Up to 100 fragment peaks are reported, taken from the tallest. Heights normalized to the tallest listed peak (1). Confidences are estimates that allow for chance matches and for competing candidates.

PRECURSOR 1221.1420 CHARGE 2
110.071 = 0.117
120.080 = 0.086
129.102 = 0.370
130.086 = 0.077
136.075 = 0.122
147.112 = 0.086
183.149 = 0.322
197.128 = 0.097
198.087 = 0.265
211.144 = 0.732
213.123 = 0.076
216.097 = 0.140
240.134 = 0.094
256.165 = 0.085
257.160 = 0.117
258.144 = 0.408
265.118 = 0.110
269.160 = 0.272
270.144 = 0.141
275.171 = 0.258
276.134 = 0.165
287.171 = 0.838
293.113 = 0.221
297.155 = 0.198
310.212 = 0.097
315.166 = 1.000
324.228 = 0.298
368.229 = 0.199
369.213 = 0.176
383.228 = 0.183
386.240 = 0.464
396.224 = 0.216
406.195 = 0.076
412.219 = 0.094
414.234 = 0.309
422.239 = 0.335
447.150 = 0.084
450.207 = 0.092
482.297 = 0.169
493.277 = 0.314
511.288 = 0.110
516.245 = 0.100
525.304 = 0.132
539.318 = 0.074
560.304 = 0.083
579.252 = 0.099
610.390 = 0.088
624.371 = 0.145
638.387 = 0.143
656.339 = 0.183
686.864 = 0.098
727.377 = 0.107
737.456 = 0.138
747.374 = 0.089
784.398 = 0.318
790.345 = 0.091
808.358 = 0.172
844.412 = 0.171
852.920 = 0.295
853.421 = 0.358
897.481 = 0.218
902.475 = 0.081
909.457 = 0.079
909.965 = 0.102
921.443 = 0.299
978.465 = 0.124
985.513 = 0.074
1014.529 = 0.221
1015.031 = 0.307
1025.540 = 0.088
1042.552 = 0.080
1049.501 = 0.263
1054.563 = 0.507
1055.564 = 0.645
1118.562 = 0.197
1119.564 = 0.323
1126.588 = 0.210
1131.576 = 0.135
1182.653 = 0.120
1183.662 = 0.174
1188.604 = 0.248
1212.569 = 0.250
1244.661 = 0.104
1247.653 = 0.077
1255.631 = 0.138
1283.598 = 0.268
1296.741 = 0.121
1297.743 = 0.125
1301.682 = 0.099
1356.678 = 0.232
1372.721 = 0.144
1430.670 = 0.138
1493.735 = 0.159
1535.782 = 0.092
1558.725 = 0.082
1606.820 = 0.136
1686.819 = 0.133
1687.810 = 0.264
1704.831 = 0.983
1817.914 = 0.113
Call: GTGVVPIIPNHTETQLGAYAFQK
Reliability: very strong
Alternatives: none in contention
Mods: none
Calculated mass: 2440.2751 Da
Precursor error: -2.3 ppm
Explained intensity: 62%
Bond coverage: 19 of 22
Measured neutral mass: 2440.269 Da
Ion assignments:
* 110.07 = H immonium
* 120.08 = F immonium
* 129.10 = y(1)-18
* 130.09 = y(1)-17
* 136.08 = Y immonium
* 147.11 = y(1)
* 183.15 = int. PI-28
* 197.13 = int. VP
* 198.09 = b(3)-18
* 211.14 = int. PI
* 216.10 = b(3)
* 256.17 = int. GVV
* 257.16 = y(2)-18
* 258.14 = y(2)-17
* 275.17 = y(2)
* 276.13 = int. FQ
* 287.17 = a(4)
* 297.16 = b(4)-18
* 310.21 = int. VPI
* 315.17 = b(4)
* 324.23 = int. PII
* 386.24 = a(5)
* 396.22 = b(5)-18
* 414.23 = b(5)
* 422.24 = y(3)
* 450.21 = int. PNHT
* 493.28 = y(4)
* 511.29 = b(6)
* 579.25 = int. PNHTE
* 624.37 = b(7)
* 656.34 = y(5)
* 727.38 = y(6)
* 737.46 = b(8)
* 747.37 = y(13)^2
* 784.40 = y(7)
* 844.41 = y(15)-17^2
* 852.92 = y(15)^2
* 853.42 = y(15)^2+i
* 897.48 = y(8)
* 909.46 = y(16)^2
* 909.97 = y(16)^2+i
* 1014.53 = y(18)^2
* 1015.03 = y(18)^2+i
* 1025.54 = y(9)
* 1126.59 = y(10)
* 1255.63 = y(11)
* 1356.68 = y(12)
* 1493.74 = y(13)
* 1686.82 = y(15)-18
* 1687.81 = y(15)-17
* 1704.83 = y(15)
* 1817.91 = y(16)

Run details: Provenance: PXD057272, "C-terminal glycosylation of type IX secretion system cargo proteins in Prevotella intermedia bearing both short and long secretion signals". Sample organism: Prevotella intermedia ATCC 25611 = DSM 20706. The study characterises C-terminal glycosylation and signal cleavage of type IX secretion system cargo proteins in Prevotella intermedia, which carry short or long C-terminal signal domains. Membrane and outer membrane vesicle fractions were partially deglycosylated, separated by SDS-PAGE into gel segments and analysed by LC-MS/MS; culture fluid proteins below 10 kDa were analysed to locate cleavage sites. Sample details: strain: ATCC 25611; medium: brain-heart infusion and tryptic soy broth with hemin, vitamin K and cysteine; time: 24 h growth. The digest was prepared with trypsin. The measurements were made on Orbitrap Fusion Lumos.